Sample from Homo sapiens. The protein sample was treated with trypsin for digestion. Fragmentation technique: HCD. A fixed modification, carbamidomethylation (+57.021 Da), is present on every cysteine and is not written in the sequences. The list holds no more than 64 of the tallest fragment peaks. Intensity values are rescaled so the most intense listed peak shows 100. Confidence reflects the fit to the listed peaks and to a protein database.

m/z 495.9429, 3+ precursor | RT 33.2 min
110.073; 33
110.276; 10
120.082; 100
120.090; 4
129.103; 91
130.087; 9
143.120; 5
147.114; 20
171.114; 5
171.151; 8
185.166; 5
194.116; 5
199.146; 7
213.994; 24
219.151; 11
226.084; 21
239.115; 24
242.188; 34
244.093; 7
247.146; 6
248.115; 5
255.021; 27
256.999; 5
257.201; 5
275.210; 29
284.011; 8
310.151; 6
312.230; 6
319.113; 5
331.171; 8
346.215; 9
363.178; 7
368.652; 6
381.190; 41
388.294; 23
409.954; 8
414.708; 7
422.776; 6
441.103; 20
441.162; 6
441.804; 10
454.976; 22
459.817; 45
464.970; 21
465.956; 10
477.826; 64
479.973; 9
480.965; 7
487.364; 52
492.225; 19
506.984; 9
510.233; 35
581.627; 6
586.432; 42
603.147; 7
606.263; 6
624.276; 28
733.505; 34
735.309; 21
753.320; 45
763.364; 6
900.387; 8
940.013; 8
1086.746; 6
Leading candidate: HTAAENEFVVLKK 0.99
PTMs: none
Precursor error: +5.5 ppm
Explained intensity: 67%
Measured neutral mass: 1484.807 Da
Stretches of unproven order: H1-T2
Identified fragments:
110.073,immonium H
120.082,immonium F
129.103,y1-H2O
130.087,y1-NH3
147.114,y1
171.151,internal-VV-CO
199.146,internal-VV
219.151,internal-FV-CO
226.084,internal-EN-H2O
239.115,b2
242.188,internal-LK
244.093,internal-EN
247.146,internal-FV
257.201,y2-H2O
275.210,y2
310.151,b3
312.230,internal-VVL
346.215,internal-FVV
363.178,b4-H2O
368.652,b7-NH3^2
381.190,b4
388.294,y3
487.364,y4
492.225,b5-H2O
510.233,b5
586.432,y5
606.263,b6-H2O
624.276,b6
733.505,y6
735.309,b7-H2O
753.320,b7
900.387,b8